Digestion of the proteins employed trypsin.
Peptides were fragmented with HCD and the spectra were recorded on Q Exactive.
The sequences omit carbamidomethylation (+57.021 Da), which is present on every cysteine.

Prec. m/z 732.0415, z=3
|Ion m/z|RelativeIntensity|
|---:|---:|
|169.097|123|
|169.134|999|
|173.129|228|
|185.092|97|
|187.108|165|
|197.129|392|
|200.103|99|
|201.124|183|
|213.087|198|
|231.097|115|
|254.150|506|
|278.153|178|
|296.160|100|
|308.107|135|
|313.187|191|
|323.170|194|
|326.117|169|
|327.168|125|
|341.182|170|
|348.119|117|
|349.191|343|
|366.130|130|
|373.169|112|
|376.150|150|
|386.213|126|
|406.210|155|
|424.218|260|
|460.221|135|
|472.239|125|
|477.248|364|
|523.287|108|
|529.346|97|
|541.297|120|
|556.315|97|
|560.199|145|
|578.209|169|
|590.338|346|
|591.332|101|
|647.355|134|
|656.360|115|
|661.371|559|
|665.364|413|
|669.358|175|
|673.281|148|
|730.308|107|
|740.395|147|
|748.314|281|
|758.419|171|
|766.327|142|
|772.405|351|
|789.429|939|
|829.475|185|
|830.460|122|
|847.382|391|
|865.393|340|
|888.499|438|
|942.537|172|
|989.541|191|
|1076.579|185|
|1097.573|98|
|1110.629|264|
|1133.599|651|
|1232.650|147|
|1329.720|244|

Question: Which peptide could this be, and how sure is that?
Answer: ETYN(deam)SLGVPVGSTVQAIQAMK (95%)

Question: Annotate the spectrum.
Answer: 169.134 [internal-VP-CO], 173.129 [internal-SL-CO], 197.129 [internal-VP], 200.103 [internal-QA], 201.124 [internal-SL], 213.087 [b2-H2O], 231.097 [b2], 254.150 [internal-GVP], 278.153 [y2], 313.187 [internal-QAI], 341.182 [internal-PVGS], 348.119 [internal-YN(deam)S-H2O], 349.191 [y3], 366.130 [internal-YN(deam)S], 373.169 [internal-N(deam)SLG], 376.150 [b3-H2O], 460.221 [y4-NH3], 477.248 [y4], 541.297 [internal-PVGSTV], 578.209 [b5-H2O], 590.338 [y5], 656.360 [y13-H2O^2], 661.371 [y6], 665.364 [y13^2], 748.314 [b7-H2O], 766.327 [b7], 772.405 [y7-NH3], 789.429 [y7], 847.382 [b8-H2O], 865.393 [b8], 888.499 [y8], 989.541 [y9], 1076.579 [y10], 1133.599 [y11], 1329.720 [y13]

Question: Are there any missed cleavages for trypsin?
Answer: No missed cleavages.

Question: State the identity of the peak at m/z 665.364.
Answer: The ion at m/z 665.364 is y13^2, corresponding to the last 13 residues (PVGSTVQAIQAMK), charge 2+.

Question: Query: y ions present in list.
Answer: y2, y3, y4, y5, y6, y7, y8, y9, y10, y11 and y13.